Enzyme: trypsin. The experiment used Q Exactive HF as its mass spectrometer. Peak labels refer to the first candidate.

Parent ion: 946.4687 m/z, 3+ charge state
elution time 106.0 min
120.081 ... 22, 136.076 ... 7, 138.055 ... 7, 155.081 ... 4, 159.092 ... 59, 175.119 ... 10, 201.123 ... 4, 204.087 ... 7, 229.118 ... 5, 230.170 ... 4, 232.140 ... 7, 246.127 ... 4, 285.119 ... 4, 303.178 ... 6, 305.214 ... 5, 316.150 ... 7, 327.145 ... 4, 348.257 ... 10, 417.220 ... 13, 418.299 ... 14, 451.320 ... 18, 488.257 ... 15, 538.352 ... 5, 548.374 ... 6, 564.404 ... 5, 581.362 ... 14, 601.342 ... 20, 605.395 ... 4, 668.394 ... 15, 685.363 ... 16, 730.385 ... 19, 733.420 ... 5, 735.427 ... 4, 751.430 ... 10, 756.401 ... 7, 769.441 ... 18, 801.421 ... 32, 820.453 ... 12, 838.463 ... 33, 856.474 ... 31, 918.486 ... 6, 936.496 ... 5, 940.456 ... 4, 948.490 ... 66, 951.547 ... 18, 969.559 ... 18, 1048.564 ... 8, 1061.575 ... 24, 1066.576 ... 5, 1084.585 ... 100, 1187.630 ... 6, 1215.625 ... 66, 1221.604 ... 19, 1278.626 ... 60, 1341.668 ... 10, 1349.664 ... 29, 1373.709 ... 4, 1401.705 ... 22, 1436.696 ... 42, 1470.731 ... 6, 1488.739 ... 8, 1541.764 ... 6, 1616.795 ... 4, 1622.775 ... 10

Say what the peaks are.
y1 +R (175.119) | y2 +G (232.140) | y3 +A (303.178) | y4 +N (417.220) | y5 +A (488.257) | y6 +L (601.342) | y7 +E (730.385) | y8 +A (801.421) | y9 +F (948.490) | y10 +I (1061.575) | y11 +C[Carbamidomethyl] (1221.604) | y12 +G (1278.626) | y13 +A (1349.664) | y14 +S (1436.696) | y15 +W (1622.775) | b1 +[TMTpro]-L (418.299) | b2 +Y (581.362) | b3 +S (668.394) | b4 +T (769.441) | b5 +S (856.474) | b6 +I (969.559) | b7 +D (1084.585) | b8 +M (1215.625) | b9 +W (1401.705) | b10 +S (1488.739) | b12 +AG (1616.795) | b4-H2O (751.430) | b5-H2O (838.463) | b6-H2O (951.547) | b7-H2O (1066.576) | b10-H2O (1470.731) | b11-H2O (1541.764) | a8 (1187.630) | a9 (1373.709) | internal-SI (201.123) | internal-ID (229.118) | internal-SID (316.150) | F immonium (120.081) | Y immonium (136.076) | W immonium (159.092) | cleaved tag (305.214)

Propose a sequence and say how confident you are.
[TMTpro]-LYSTSIDMWSAGC[Carbamidomethyl]IFAELANAGR [99%]

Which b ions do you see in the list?
b1, b2, b3, b4, b5, b6, b7, b8, b9, b10 and b12.

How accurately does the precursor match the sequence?
The calculated m/z comes out at 946.4689, for an error of -0.2 ppm.

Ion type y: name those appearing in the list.
y1, y2, y3, y4, y5, y6, y7, y8, y9, y10, y11, y12, y13, y14 and y15.